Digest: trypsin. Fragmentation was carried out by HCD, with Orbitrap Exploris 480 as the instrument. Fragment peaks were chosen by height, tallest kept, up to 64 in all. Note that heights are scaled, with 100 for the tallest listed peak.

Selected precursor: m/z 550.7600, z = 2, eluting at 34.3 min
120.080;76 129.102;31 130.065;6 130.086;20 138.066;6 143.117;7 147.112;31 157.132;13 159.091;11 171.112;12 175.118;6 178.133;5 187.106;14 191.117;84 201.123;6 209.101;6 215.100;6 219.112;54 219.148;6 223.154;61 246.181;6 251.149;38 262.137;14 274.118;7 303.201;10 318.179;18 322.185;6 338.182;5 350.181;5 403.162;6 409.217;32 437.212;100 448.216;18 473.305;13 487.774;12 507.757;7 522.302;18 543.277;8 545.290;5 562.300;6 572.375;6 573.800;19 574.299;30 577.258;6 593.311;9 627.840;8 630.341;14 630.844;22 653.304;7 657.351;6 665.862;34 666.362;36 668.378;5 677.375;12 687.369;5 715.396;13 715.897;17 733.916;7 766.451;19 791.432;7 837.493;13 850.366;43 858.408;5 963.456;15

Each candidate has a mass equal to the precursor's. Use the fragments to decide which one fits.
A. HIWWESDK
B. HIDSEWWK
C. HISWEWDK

Select C (HISWEWDK). Matched b and y ions per candidate: 5 for A, 4 for B and 9 for C.

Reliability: confident
Marked peaks: 129.10 [y1-H2O]; 130.09 [y1-NH3]; 147.11 [y1]; 159.09 [imm(W)]; 223.15 [a2]; 251.15 [b2]; 262.14 [y2]; 338.18 [b3]; 403.16 [internal SWE]; 448.22 [y3]; 577.26 [y4]; 653.30 [b5]; 850.37 [y6]; 963.46 [y7]